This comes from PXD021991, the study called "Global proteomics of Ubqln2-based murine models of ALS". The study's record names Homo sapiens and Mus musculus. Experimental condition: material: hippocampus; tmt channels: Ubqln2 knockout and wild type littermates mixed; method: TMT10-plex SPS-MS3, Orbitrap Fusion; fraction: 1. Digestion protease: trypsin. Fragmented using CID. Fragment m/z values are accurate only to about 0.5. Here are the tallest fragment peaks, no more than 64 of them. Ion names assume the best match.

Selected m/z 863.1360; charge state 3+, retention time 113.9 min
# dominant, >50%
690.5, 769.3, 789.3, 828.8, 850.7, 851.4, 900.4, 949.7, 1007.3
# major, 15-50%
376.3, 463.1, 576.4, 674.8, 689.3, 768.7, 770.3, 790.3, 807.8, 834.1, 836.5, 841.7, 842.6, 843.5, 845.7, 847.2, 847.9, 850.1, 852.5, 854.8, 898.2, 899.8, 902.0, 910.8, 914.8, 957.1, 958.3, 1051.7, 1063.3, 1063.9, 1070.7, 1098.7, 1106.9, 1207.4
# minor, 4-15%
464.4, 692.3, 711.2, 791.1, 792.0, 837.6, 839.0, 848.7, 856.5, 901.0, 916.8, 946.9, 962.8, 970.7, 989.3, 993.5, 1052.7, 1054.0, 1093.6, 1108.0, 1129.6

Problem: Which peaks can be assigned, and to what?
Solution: y1 +K(tmt) = 376.3 | y2 +S = 463.1 | y3 +I = 576.4 | y4 +N = 690.5 | y5 +V = 789.3 | y7 +YV = 1051.7 | b11++ = 711.2 | b12++ +D = 769.3 | b13++ +Y = 850.7 | b14++ +V = 899.8 | b15++ +V = 949.7 | b17++ +NI = 1063.3 | b18++ +S = 1106.9 | y5 iso1 = 790.3 | y7 iso1 = 1052.7

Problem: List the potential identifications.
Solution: (tmt)-SFRPAAQASFEDYVVNISK(tmt)
Match confidence: secure, 99%

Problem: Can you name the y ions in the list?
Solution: y1, y2, y3, y4, y5 and y7.